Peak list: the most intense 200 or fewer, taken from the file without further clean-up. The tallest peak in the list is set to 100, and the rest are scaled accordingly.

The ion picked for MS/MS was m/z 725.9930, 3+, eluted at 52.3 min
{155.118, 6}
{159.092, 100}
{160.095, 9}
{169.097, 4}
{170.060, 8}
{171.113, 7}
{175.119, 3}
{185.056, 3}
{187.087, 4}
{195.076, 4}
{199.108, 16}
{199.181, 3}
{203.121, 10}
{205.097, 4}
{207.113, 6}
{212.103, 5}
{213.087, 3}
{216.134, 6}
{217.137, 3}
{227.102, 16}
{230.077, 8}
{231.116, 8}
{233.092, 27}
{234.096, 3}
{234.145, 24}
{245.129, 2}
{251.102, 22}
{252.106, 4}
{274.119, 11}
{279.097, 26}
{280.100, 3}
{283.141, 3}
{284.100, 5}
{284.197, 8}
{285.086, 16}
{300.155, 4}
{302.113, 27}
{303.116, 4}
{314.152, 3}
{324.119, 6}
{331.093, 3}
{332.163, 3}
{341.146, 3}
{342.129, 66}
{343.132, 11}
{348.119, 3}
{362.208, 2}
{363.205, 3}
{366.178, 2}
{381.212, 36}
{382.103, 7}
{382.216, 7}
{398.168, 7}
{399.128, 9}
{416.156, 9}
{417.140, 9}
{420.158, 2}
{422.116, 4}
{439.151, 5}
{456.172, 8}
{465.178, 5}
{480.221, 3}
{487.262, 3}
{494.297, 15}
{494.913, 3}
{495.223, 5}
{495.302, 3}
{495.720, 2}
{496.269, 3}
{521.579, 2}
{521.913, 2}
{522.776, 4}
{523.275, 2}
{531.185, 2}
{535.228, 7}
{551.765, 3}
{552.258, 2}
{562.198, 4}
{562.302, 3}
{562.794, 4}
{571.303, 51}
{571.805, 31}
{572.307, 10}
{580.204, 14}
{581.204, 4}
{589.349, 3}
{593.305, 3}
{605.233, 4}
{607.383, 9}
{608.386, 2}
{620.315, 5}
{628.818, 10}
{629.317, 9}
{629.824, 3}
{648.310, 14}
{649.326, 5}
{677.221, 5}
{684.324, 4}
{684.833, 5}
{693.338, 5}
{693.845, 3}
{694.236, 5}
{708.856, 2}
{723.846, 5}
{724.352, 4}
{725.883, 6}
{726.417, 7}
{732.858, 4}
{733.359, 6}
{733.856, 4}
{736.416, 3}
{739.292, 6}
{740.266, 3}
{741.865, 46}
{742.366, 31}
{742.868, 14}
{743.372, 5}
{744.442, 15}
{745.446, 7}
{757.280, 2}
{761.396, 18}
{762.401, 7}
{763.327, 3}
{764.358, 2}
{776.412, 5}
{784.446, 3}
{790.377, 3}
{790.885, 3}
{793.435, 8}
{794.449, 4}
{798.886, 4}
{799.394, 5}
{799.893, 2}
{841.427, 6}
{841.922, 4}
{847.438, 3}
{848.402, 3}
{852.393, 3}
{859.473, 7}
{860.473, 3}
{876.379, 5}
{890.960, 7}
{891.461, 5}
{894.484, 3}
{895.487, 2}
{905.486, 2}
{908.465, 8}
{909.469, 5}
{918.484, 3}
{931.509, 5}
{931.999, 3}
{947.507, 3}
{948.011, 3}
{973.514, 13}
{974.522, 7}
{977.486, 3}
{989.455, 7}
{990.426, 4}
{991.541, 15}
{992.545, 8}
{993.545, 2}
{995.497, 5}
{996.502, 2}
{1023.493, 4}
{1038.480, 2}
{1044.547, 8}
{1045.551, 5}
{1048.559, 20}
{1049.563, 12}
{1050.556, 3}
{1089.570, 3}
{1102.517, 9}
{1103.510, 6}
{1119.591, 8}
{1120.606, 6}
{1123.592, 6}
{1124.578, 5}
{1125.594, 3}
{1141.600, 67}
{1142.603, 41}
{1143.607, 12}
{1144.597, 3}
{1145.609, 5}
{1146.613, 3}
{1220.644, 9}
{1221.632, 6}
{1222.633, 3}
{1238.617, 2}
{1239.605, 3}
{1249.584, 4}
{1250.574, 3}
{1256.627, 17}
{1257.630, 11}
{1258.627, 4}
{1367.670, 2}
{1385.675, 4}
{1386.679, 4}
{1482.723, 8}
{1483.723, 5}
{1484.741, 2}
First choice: YDWDNPEDPANDHLIFSK 0.99
Elemental formula: C98H134N24O33
Explained intensity: 66%
Cleavages seen: 15 of 17
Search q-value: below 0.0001
Protein match: Transketolase (TK) (tktB, Q0RP63)
Protein positions: 17-34
Fragment assignments: 234.145 y2, 381.212 y3, 494.297 y4, 607.383 y5, 744.442 y6, 859.473 y7, 973.514 y8, 487.262 y8²⁺, 1044.547 y9, 522.776 y9²⁺, 1141.600 y10, 571.303 y10²⁺, 1256.627 y11, 628.818 y11²⁺, 1385.675 y12, 693.338 y12²⁺, 1482.723 y13, 741.865 y13²⁺, 798.886 y14²⁺, 279.097 b2, 465.178 b3, 580.204 b4, 216.134 y2-H2O, 363.205 y3-H2O, 1123.592 y10-H2O, 1124.578 y10-NH3, 562.302 y10-H2O²⁺, 562.794 y10-NH3²⁺, 1238.617 y11-H2O, 1239.605 y11-NH3, 1367.670 y12-H2O, 732.858 y13-H2O²⁺, 790.377 y14-NH3²⁺, 562.198 b4-H2O, 677.221 b5-NH3, 251.102 a2, 169.097 int. PA, 199.108 int. PE-CO, 212.103 int. NP, 213.087 int. DP, 227.102 int. PE, 230.077 int. DN, 274.119 int. DW-CO, 283.141 int. PAN, 302.113 int. DW, 324.119 int. PED-H2O, 341.146 int. NPE, 342.129 int. PED, 366.178 int. DHL, 398.168 int. DPAN, 416.156 int. WDN, 417.140 int. DWD, 456.172 int. DNPE, 480.221 int. NDHL, 531.185 int. DWDN, 535.228 int. PANDH, 648.310 int. PANDHL, 159.092 imm(W), 160.095 imm(W) M+1, 252.106 a2 M+1, 280.100 b2 M+1, 303.116 int. DW M+1, 343.132 int. PED M+1, 382.216 y3 M+1, 495.302 y4 M+1, 523.275 y9²⁺ M+1, 571.805 y10²⁺ M+1, 572.307 y10²⁺ M+2, 581.204 b4 M+1, 608.386 y5 M+1, 629.317 y11²⁺ M+1, 629.824 y11²⁺ M+2, 693.845 y12²⁺ M+1, 733.359 y13-H2O²⁺ M+1, 733.856 y13-H2O²⁺ M+2, 742.366 y13²⁺ M+1, 742.868 y13²⁺ M+2, 743.372 y13²⁺ M+3, 745.446 y6 M+1, 790.885 y14-NH3²⁺ M+1, 799.394 y14²⁺ M+1, 799.893 y14²⁺ M+2, 860.473 y7 M+1, 974.522 y8 M+1, 1045.551 y9 M+1, 1142.603 y10 M+1, 1143.607 y10 M+2, 1257.630 y11 M+1, 1258.627 y11 M+2, 1386.679 y12 M+1, 1483.723 y13 M+1

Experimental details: Material from Frankia alni ACN14a was analysed. Recorded for this sample: strain: ACN14a. Proteins were subjected to digestion with trypsin. Source instrument: Q Exactive.